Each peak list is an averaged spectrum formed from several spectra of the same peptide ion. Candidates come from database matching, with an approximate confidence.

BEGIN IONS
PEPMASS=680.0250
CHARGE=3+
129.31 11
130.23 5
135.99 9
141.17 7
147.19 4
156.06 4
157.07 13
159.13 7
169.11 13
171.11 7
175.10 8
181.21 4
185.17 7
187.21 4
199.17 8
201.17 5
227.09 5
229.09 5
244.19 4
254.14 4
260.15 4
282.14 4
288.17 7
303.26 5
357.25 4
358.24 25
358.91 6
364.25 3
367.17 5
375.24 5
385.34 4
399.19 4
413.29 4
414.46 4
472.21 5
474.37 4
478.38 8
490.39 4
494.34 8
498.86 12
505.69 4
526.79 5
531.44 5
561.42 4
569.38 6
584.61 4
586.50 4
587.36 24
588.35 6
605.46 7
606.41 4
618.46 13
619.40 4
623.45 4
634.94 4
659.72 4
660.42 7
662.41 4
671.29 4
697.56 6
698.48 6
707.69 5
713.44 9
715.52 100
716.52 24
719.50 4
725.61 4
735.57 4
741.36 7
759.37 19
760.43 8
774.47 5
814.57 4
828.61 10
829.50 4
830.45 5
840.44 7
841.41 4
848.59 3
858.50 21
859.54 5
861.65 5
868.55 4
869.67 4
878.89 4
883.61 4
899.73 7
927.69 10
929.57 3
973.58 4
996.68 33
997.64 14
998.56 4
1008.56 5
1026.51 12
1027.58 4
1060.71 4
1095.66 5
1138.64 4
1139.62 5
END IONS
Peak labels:
- y1+, 147.19
- W immonium, 159.13
- b2+, 185.17
- y2+, 303.26
- y6++, 358.24
- y9++, 498.86
- y4+, 531.44
- b5+, 569.38
- y5+, 618.46
- y5+ isotope, 619.40
- y6+, 715.52
- y6+ isotope, 716.52
- y14++, 735.57
- y7+, 828.61
- y7+ isotope, 829.50
- y17++, 927.69
- y9+, 996.68
- y9+ isotope, 997.64
- y10+, 1095.66
- b11+, 1139.62
Proposed peptide: ALPTWSDGDVPAIPSVERK
Match confidence: 0.99
Alternative assignments: none in contention
Calculated mass: 2037.0531 Da
Backbone bonds with an ion: 11 of 18
Stretches of unproven order: A1-L2, P3-W5, S6-D9, V16-E17

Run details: organism=Zea mays. Fragmentation by HCD. MS2 resolution: low (0.5 m/z tolerance).